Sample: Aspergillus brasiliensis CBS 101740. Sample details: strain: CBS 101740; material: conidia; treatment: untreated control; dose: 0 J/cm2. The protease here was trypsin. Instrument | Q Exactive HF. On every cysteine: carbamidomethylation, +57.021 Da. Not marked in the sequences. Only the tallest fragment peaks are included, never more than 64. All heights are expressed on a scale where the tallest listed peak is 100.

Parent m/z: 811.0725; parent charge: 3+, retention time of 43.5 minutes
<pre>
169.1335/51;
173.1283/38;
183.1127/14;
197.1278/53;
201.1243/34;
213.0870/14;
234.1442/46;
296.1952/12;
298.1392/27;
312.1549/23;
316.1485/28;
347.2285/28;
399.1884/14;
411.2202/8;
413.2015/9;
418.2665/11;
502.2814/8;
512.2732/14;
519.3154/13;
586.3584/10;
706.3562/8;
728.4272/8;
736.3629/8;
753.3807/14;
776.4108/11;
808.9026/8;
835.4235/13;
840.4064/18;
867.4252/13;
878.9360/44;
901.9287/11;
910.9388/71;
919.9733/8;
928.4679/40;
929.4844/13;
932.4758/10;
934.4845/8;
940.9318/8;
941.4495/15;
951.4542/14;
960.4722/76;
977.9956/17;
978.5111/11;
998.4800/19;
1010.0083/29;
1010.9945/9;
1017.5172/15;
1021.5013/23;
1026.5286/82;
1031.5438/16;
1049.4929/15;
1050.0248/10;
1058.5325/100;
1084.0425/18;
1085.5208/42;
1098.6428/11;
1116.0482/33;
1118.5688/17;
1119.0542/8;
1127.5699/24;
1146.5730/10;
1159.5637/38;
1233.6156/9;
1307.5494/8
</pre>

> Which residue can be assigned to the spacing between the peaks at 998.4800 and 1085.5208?
Subtraction gives 87.0408, which matches the residue mass of serine (S) (87.0320).

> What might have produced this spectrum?
* ISDPVVSYRETVSGTSSM[Oxidation]TALSK (prob. 0.99)

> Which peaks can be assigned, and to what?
{"169.1335": "PV-CO internal", "173.1283": "a2+", "183.1127": "b2-H2O+", "197.1278": "PV internal", "201.1243": "b2+", "213.0870": "DP internal", "234.1442": "y2+", "296.1952": "PVV internal", "298.1392": "b3-H2O+", "312.1549": "DPV internal", "316.1485": "b3+", "347.2285": "y3+", "399.1884": "SDPV internal", "411.2202": "DPVV internal", "413.2015": "b4+", "418.2665": "y4+", "502.2814": "y5-NH3+", "512.2732": "b5+", "519.3154": "y5+", "736.3629": "y7-NH3+", "753.3807": "y7+", "776.4108": "y8-CH4SO+", "835.4235": "y16-CH4SO++", "840.4064": "y8+", "867.4252": "y16++", "878.9360": "y17-CH4SO++", "901.9287": "y17-H2O++", "910.9388": "y17++", "928.4679": "y18-CH4SO++", "934.4845": "y10-CH4SO+", "941.4495": "y9+", "951.4542": "y18-H2O++", "960.4722": "y18++", "998.4800": "y10+", "1010.0083": "y19++", "1026.5286": "y20-CH4SO++", "1050.0248": "y20-NH3++", "1058.5325": "y20++", "1084.0425": "y21-CH4SO++", "1085.5208": "y11+", "1116.0482": "y21++", "1127.5699": "y22-CH4SO++", "1146.5730": "b10+", "1159.5637": "y22++"}

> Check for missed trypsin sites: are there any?
1, located after R9.

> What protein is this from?
Elongation factor 2 (ASPBRDRAFT_400991, A0A1L9UWY7), residues 545 to 567.

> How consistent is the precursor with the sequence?
Compared with the calculated m/z (811.0722), the error amounts to +0.3 ppm.